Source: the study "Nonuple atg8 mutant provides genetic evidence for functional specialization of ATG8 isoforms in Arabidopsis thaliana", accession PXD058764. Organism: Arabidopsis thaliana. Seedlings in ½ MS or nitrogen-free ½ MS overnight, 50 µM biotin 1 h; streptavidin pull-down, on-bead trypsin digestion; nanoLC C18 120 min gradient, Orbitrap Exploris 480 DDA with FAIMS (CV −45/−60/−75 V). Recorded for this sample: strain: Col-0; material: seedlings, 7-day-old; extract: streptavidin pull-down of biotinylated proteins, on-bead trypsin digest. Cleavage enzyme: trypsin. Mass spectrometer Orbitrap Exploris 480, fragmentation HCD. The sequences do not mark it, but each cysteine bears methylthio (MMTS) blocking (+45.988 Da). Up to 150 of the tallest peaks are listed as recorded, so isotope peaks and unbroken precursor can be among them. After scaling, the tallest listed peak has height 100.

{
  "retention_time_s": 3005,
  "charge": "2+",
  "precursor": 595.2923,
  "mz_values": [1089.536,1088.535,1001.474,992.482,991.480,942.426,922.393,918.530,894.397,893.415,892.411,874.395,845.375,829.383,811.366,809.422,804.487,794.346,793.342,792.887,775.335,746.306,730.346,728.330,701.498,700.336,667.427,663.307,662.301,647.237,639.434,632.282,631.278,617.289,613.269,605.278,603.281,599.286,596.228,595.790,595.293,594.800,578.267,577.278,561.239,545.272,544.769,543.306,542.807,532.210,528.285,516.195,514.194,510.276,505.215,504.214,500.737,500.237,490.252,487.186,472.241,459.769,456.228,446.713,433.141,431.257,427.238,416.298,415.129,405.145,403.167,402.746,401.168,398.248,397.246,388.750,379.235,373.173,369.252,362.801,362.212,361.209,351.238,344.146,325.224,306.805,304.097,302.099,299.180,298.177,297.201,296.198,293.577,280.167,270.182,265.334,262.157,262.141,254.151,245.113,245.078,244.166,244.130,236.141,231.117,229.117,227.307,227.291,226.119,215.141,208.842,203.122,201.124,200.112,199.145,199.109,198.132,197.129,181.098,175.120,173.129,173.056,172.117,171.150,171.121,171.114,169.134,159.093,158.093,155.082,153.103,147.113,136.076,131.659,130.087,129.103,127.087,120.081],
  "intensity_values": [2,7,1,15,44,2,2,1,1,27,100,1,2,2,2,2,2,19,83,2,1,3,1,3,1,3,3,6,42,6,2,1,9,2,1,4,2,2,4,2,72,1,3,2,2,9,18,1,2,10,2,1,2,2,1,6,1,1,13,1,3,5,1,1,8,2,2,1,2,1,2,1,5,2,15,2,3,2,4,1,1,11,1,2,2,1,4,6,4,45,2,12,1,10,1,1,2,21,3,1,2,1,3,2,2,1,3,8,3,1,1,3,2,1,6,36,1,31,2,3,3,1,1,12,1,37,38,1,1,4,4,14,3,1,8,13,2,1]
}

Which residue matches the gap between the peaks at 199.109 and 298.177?
A gap of 99.068 fits valine (V), residue mass 99.068.

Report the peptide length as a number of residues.
It contains 11 residues.

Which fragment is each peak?
147.113 (y1) | 262.141 (y2) | 361.209 (y3) | 490.252 (y4) | 605.278 (y5) | 662.301 (y6) | 793.342 (y7) | 892.411 (y8) | 446.713 (y8++) | 991.480 (y9) | 1088.535 (y10) | 544.769 (y10++) | 199.109 (b2) | 298.177 (b3) | 397.246 (b4) | 528.285 (b5) | 700.336 (b7) | 829.383 (b8) | 129.103 (y1-H2O) | 130.087 (y1-NH3) | 244.130 (y2-H2O) | 245.113 (y2-NH3) | 472.241 (y4-H2O) | 775.335 (y7-H2O) | 874.395 (y8-H2O) | 181.098 (b2-H2O) | 280.167 (b3-H2O) | 379.235 (b4-H2O) | 510.276 (b5-H2O) | 811.366 (b8-H2O) | 171.114 (a2) | 270.182 (a3) | 369.252 (a4) | 595.293 (precursor++) | 169.134 (int PV-CO) | 171.150 (int VV-CO) | 173.056 (int GD) | 197.129 (int PV) | 199.145 (int VV) | 201.124 (int EV-CO) | 203.122 (int VM-CO) | 229.117 (int EV) | 231.117 (int VM) | 245.078 (int DE) | 296.198 (int PVV) | 302.099 (int GDE) | 304.097 (int MGD) | 344.146 (int DEV) | 401.168 (int GDEV) | 403.167 (int VMGD) | 427.238 (int PVVM) | 433.141 (int MGDE) | 599.286 (int PVVMGD) | 172.117 (a2 iso1) | 198.132 (int PV iso1) | 200.112 (b2 iso1) | 297.201 (int PVV iso1) | 299.180 (b3 iso1) | 362.212 (y3 iso1) | 398.248 (b4 iso1) | 545.272 (y10++ iso1) | 595.790 (precursor++ iso1) | 663.307 (y6 iso1) | 794.346 (y7 iso1) | 893.415 (y8 iso1) | 992.482 (y9 iso1) | 1089.536 (y10 iso1)

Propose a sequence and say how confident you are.
TPVVMGDEVDK
Conf.: very high